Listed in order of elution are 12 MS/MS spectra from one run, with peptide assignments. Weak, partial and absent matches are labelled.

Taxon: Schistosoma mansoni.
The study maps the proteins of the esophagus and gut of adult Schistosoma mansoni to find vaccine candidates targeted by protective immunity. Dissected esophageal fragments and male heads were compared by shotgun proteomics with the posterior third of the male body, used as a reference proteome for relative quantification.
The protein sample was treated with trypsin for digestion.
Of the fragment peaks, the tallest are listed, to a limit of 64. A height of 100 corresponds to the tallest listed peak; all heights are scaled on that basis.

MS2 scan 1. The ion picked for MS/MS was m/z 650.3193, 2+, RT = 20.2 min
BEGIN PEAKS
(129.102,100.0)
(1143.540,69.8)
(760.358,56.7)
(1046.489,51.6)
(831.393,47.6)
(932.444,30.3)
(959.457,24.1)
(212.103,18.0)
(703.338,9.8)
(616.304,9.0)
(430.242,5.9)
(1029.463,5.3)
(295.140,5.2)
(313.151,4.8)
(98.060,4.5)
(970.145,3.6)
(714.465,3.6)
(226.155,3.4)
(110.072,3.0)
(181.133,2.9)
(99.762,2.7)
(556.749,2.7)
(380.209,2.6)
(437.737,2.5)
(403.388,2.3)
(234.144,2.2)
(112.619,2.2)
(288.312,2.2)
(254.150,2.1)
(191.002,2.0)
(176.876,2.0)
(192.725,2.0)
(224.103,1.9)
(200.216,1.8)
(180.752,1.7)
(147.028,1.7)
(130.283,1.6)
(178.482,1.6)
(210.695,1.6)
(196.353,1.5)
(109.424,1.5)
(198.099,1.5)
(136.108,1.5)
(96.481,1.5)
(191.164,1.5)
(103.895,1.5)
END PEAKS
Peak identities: -
Shortlist: no peptide assigned

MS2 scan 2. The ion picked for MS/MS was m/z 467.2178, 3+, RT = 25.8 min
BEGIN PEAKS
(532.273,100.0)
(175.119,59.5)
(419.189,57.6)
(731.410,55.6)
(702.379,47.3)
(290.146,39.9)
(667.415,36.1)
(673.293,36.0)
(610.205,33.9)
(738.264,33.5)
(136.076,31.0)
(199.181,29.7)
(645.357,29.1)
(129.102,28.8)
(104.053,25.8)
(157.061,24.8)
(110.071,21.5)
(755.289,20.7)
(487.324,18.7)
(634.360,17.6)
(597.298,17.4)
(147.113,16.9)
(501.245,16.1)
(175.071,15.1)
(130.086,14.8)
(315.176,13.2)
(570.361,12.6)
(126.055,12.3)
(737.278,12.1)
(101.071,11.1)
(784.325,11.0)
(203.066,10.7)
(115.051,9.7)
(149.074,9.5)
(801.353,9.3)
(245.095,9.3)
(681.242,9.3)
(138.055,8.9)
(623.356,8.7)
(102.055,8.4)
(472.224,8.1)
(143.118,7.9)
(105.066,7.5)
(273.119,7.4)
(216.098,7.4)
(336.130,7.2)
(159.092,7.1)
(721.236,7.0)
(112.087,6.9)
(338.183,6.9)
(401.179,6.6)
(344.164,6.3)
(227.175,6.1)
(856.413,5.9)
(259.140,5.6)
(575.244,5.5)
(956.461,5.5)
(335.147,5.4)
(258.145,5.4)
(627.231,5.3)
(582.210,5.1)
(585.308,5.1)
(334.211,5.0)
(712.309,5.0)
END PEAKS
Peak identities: y1 +R 175.119, y2 +D 290.146, y3 +E 419.189, y4 +L 532.273, y5 +L 645.357, y6 +G 702.379, b2 +QS 216.098, b5 +HC[Carbamidomethyl]N 627.231, b7 +AG 755.289, y2-NH3 273.119, y3-H2O 401.179, b3-H2O 335.147, b3-NH3 336.130, b5-NH3 610.205, b6-NH3 681.242, b7-H2O 737.278, b7-NH3 738.264, a1 101.071, int(LL-CO) 199.181, int(LL) 227.175, imm E 102.055, imm H 110.071, imm R-NH3 112.087
Shortlist:
- QSHC[Carbamidomethyl]NAGLLEDR (very strong, 99%)
Mods: carbamidomethylation on C4; Chemical formula: C55H90N20O21S; Intensity explained: 50%; Bonds covered: 8 of 11; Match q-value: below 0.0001

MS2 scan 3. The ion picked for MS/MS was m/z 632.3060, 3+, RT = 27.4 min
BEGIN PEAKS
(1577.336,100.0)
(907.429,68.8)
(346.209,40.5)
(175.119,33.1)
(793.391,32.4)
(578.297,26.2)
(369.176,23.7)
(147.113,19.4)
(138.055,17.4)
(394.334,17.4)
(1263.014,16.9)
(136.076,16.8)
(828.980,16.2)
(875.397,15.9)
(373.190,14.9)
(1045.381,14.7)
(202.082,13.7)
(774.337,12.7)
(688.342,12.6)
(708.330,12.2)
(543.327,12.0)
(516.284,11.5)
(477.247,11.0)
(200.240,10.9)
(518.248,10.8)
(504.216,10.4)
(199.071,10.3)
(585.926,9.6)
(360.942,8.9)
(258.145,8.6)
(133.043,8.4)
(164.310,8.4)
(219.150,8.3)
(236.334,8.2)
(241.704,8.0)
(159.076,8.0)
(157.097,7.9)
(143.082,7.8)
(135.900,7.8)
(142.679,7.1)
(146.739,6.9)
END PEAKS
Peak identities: -
Shortlist: no confident match

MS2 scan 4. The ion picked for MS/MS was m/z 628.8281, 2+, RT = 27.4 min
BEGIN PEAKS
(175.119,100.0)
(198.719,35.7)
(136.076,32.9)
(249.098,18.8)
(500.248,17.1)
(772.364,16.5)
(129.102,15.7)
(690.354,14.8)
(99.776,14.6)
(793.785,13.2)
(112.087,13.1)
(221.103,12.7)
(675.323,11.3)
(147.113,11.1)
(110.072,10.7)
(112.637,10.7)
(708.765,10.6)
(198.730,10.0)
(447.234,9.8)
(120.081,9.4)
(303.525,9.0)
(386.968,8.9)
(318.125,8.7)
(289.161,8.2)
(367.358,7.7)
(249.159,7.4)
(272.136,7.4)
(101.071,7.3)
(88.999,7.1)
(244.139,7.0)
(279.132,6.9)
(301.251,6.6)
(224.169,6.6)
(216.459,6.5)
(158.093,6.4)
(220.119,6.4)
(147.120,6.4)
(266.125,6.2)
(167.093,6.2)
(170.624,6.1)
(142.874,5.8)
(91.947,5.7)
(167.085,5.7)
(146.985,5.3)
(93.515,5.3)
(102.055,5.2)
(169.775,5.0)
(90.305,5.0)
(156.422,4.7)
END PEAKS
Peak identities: -
Shortlist: no peptide assigned

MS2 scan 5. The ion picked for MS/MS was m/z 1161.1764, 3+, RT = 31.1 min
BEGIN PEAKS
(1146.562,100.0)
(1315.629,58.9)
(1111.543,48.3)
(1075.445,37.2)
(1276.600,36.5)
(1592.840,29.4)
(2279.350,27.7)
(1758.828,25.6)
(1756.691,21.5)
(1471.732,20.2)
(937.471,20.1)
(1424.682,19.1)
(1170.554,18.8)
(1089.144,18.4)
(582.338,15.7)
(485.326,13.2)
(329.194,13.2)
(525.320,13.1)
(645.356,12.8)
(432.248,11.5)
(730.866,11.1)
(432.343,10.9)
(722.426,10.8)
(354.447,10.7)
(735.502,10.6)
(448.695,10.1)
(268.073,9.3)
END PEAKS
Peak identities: -
Shortlist: unassigned

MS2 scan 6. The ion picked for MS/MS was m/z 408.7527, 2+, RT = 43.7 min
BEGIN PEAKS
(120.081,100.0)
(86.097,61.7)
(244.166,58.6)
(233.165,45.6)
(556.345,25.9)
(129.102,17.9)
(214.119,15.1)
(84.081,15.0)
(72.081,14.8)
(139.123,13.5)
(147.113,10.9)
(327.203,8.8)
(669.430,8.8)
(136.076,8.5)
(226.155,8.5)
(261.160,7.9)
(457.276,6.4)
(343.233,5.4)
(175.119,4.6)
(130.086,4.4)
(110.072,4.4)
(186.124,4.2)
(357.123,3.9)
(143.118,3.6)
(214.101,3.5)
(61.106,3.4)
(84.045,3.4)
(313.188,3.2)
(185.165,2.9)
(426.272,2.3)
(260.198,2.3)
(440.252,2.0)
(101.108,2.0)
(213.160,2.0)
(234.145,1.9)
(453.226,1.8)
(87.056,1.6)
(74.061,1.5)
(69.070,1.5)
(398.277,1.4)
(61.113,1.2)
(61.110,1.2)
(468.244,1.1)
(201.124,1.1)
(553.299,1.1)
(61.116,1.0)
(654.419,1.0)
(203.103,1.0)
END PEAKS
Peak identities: y1 +K 147.113, y2 +P 244.166, b4 327.203, b5 +V 426.272, y1-H2O 129.102, y1-NH3 130.086, y2-H2O 226.155, a2 143.118, a5 398.277, int(GGV) 214.119, int(GGVV) 313.188, imm V 72.081, imm K-NH3 84.081, imm L/I 86.097, imm K 101.108, imm F 120.081
Shortlist:
- LGGVVFPK (weak, 50%)

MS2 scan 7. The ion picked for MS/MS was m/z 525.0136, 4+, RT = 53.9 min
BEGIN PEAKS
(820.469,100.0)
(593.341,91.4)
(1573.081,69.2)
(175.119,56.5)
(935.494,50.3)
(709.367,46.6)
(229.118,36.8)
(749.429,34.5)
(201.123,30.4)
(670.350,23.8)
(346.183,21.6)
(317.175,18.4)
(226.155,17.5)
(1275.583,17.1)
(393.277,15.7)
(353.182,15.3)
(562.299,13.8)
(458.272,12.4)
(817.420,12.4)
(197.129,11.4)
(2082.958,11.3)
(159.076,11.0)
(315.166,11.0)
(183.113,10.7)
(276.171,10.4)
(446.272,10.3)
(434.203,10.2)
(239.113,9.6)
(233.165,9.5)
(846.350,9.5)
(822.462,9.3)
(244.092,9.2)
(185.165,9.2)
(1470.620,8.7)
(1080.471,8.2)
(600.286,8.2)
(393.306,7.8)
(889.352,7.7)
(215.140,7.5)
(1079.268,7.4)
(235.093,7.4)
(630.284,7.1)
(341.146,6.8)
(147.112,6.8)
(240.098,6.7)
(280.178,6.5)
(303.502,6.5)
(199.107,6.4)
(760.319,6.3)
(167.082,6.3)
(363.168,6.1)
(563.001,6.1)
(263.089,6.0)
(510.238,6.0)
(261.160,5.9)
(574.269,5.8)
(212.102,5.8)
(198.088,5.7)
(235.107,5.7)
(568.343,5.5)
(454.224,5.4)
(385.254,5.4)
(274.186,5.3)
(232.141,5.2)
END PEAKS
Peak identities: y1 +R 175.119, y2 +G 232.141, y3 +N 346.183, y8²⁺ 510.238, y9²⁺ +Q 574.269, y10 +Q 1275.583, b2 +FK 276.171, b5 +ASQ 562.299, b6 +F 709.367, y5-NH3 600.286, y6-NH3 760.319, y7-NH3 889.352, int(SQF) 363.168, int(ASQF) 434.203
Shortlist:
- FKASQFLQQLEC[Carbamidomethyl]DRNGR (very strong, 99%)
Mods: carbamidomethylation on C12; Chemical formula: C89H141N29O28S; Intensity explained: 22%; Bonds covered: 9 of 16; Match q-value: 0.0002

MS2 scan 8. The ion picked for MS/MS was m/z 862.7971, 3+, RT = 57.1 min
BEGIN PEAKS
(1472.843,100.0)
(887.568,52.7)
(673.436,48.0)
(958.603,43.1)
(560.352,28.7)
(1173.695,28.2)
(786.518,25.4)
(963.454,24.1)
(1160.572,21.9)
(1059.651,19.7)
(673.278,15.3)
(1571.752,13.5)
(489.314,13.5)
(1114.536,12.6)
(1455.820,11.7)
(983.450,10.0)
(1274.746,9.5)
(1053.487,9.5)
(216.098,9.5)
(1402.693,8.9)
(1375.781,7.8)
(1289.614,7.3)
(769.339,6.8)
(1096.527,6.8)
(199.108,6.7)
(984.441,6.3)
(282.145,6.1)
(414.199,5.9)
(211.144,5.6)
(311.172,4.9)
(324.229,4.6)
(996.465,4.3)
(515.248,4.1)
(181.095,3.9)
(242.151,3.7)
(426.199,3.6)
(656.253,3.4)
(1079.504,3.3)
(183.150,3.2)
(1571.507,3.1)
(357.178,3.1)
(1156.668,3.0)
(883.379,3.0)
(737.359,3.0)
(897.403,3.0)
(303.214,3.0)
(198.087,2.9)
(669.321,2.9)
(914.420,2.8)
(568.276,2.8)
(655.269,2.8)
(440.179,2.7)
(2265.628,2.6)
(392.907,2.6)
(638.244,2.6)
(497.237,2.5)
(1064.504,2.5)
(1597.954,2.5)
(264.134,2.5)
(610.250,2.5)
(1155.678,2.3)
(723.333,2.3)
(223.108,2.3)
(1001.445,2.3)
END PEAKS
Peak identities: y2 +KR 303.214, y4 +SV 489.314, y5 +A 560.352, y6 +L 673.436, y7 +I 786.518, y8 +T 887.568, y9 +A 958.603, y10 +T 1059.651, y11 +N 1173.695, y12 +T 1274.746, y13 +T 1375.781, y14 +P 1472.843, b7 673.278, b9 +IQ 914.420, b10 +S 1001.445, b11 +L 1114.536, y11-H2O 1155.678, y11-NH3 1156.668, y14-NH3 1455.820, b5-NH3 440.179, b7-H2O 655.269, b7-NH3 656.253, b8-NH3 769.339, b9-NH3 897.403, b10-H2O 983.450, b11-H2O 1096.527, int(LP-CO) 183.150, int(NT-H2O) 198.087, int(PT) 199.108, int(LP) 211.144, int(NT) 216.098, int(IQ) 242.151, int(DIQ) 357.178, int(PTTN) 414.199, int(PTTNT) 515.248
Shortlist:
- LGDGNTDIQSLPTTNTATILASVKR (very strong, 99%)
Mods: none; Chemical formula: C109H188N32O40; Intensity explained: 76%; Bonds covered: 15 of 24; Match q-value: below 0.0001

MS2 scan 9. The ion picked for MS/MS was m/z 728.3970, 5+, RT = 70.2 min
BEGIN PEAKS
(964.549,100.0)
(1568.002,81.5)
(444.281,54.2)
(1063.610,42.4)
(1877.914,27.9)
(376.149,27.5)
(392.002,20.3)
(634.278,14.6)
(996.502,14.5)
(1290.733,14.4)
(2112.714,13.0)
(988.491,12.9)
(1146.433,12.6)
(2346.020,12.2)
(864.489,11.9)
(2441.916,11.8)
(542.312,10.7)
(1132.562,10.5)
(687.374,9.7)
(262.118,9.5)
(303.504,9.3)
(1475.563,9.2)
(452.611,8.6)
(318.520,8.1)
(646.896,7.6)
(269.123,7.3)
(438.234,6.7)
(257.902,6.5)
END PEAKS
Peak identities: y4 444.281, y8 964.549, y9 +V 1063.610, y11 +NL 1290.733, int(PPPIH) 542.312
Shortlist:
- IPPPIHQFSQTLDRNSAGQIFNLVTKYQPLSK (weak, 60%)

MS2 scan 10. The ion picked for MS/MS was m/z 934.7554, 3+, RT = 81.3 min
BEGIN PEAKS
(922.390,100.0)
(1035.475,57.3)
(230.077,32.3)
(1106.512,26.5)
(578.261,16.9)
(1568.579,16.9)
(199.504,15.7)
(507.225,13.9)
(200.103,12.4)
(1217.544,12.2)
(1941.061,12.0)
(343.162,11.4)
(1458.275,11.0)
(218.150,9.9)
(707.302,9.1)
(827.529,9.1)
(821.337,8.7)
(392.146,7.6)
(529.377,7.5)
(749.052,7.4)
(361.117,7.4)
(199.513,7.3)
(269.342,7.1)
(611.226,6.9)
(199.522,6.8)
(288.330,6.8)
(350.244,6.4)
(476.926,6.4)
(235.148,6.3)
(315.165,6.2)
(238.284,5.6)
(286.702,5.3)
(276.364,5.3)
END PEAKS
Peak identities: -
Shortlist: not identified
Seems to contain ions of: DGGLESMELQGTMFAQAITNEAC[Carbamidomethyl]EAK, charge 3, m/z 934.42; its peaks: y2 218.150, b3 230.077, b4 343.162, y4 507.225, y5 578.261, y6 707.302, y8 922.390, y9 1035.475, y10 1106.512

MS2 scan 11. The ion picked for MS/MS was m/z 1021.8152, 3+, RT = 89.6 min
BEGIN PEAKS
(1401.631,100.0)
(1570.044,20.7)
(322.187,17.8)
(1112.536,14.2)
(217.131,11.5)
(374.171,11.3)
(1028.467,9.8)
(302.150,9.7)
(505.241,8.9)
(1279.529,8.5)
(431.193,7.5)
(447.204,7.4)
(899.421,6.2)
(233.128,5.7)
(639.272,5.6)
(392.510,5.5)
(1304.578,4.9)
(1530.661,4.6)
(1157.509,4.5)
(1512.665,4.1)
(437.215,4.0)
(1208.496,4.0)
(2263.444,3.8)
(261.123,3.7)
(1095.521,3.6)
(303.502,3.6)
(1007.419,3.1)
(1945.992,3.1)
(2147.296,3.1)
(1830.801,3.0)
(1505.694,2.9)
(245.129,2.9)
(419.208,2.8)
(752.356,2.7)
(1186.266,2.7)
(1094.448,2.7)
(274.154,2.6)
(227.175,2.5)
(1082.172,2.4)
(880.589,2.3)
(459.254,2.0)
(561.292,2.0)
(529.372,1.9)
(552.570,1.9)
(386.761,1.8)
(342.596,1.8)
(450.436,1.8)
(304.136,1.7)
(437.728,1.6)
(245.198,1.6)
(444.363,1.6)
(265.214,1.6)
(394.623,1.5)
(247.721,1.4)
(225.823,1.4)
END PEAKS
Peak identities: y4 505.241, y8 1007.419, y9 +S 1094.448, y10 +N 1208.496, y11 +A 1279.529, y13 +LI 1505.694, b2 +LL 227.175, b8 899.421, b10 +NV 1112.536
Shortlist:
- LLGWGEENNVPYWLIANSWNSDWGDK (strong, 90%)
Mods: none; Chemical formula: C142H195N35O42; Intensity explained: 15%; Bonds covered: 9 of 25; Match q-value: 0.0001
Probably co-isolated: IVGPFEPFEEFLSDDFR, charge 2, m/z 1022.49; its peaks: y2 322.187, y3 437.215, y5 639.272, y6 752.356, y8 1028.467, y9 1157.509, y10 1304.578, y11 1401.631, y12 1530.661

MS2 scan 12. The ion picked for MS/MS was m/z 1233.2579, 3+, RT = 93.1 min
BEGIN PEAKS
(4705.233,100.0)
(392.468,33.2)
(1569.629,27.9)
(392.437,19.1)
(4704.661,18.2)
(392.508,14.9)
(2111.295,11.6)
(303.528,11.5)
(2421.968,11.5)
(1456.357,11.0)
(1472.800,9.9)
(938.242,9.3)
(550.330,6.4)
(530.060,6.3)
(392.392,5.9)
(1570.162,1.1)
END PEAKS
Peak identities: -
Shortlist: no peptide assigned